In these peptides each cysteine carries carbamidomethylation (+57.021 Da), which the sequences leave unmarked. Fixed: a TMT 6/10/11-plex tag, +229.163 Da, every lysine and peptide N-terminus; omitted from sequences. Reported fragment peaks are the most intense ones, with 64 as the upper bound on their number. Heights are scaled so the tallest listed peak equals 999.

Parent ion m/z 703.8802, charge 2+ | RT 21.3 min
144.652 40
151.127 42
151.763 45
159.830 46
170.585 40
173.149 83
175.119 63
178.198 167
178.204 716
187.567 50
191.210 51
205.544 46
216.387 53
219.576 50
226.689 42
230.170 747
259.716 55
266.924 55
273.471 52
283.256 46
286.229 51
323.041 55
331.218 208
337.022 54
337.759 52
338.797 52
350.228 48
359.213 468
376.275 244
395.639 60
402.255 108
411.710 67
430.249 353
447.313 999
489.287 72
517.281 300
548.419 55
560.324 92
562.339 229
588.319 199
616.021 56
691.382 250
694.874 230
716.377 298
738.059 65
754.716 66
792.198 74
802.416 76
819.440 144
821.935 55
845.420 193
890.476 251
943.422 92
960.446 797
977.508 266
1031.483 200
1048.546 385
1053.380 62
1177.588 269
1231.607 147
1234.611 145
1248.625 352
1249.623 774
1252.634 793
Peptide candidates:
#1 EASAQEDAK - very high
Mods: only the fixed ones
Formula: C53[13C]8H101N13[15N]2O22
Monoisotopic mass: 1405.7455 Da
Error: +0.3 ppm
Explained intensity: 59%
Backbone bonds with an ion: 8 of 8
Protein match: Endoplasmic reticulum metallopeptidase 1 (Ermp1, Q3UVK0)
Protein positions: 32-40
Observed mass: 1405.746 Da
Order not shown by the fragments: none
Labelled peaks: y1 at 376.275, y2 at 447.313, y3 at 562.339, y4 at 691.382, y5 at 819.440, y6 at 890.476, y7 at 977.508, y8 at 1048.546, b1 at 359.213, b2 at 430.249, b3 at 517.281, b4 at 588.319, b5 at 716.377, b6 at 845.420, b7 at 960.446, b8 at 1031.483, y5-NH3 at 802.416, b7-NH3 at 943.422, a1 at 331.218, a2 at 402.255, a3 at 489.287, a4 at 560.324, precursor-H2O++ at 694.874, whole tag at 230.170

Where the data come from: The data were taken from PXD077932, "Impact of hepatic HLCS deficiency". The sample material stems from Mus musculus. The sample: run type: fraction series; material: liver; genotype: Hlcs floxed; time: 24 h fasted; tmt mix: eGFP-injected control and iCre-injected Hlcs liver knockout; fraction: 4. The proteins underwent trypsin digestion. Note that the data were acquired on Orbitrap Fusion Lumos with HCD fragmentation.